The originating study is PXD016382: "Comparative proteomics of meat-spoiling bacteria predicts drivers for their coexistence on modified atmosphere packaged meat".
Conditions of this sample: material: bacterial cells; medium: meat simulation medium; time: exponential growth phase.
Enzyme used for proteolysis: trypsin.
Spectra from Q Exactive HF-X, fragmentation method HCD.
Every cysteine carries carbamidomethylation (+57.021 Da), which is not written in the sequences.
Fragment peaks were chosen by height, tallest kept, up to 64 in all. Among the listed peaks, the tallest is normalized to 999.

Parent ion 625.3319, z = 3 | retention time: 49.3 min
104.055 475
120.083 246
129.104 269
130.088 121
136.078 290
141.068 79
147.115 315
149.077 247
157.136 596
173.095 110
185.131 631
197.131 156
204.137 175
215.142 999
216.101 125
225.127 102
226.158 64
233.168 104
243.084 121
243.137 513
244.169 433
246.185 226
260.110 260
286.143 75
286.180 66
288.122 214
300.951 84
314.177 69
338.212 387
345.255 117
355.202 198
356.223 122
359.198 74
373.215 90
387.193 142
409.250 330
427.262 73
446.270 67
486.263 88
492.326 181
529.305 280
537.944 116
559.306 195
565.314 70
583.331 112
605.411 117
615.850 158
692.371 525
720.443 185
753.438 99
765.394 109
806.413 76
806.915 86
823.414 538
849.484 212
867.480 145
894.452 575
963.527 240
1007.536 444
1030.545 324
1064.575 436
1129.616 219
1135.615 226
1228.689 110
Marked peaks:
147.115	y1
204.137	y2
446.270	y4
583.331	y5
753.438	y7
867.480	y8
1030.545	y9
1129.616	y10
565.314	y10^2+
1228.689	y11
260.110	b2
129.104	y1-H2O
130.088	y1-NH3
243.084	b2-NH3
104.055	immonium M
136.078	immonium Y
Top hit: MQTADVVVYNGLHLEGK
Probability correct: 99%
Elemental formula: C82H132N22O26S | Error: +17.9 ppm | Intensity explained: 22% | Bonds covered: 10 of 16 | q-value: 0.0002 | From protein: Manganese transporter (CKN69_12370, A0A7Z8G3J0) | Location: 78-94 | Precursor neutral mass: 1872.974 Da | Order taken from the database: M1-Q2, T3-V6, G11-L12, L14-E15